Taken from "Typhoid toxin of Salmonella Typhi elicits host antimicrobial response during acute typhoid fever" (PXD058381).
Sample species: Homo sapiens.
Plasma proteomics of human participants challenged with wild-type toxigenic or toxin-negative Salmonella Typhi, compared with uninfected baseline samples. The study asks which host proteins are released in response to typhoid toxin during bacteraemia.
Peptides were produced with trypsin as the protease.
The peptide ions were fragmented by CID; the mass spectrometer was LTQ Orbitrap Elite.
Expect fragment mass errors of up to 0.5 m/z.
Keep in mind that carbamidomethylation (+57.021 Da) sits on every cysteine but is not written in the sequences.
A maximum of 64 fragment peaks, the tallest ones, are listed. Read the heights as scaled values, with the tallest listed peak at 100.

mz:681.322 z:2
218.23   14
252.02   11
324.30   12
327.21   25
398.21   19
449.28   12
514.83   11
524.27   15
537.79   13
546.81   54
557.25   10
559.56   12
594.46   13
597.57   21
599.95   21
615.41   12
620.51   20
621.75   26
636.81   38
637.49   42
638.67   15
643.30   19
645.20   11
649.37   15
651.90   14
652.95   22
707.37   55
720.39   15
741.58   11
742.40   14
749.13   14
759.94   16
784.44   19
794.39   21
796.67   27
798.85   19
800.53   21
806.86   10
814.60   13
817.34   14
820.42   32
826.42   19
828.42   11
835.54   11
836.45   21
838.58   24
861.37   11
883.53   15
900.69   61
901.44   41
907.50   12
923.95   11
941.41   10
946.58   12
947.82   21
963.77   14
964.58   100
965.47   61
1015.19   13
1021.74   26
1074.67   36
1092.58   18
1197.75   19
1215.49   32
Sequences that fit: {"[Formyl]-QLGAGSIEECAAK": 0.90}
Mods: formylation on the N-terminus
Chemical formula: C55H92N16O22S
Matched intensity: 33%
Source protein: Plasminogen (PLG, P00747)
Measured neutral mass: 1360.629 Da
Order taken from the database: Q1-L2, C10-A11
Interpreted peaks:
964.58  y9
965.47  y9 isotope
707.37  y6
546.81  y11++
820.42  y7
1215.49  b12
327.21  b3
784.44  b8
398.21  b4
1092.58  y11
524.27  b6-H2O
218.23  y2
449.28  y4
907.50  y8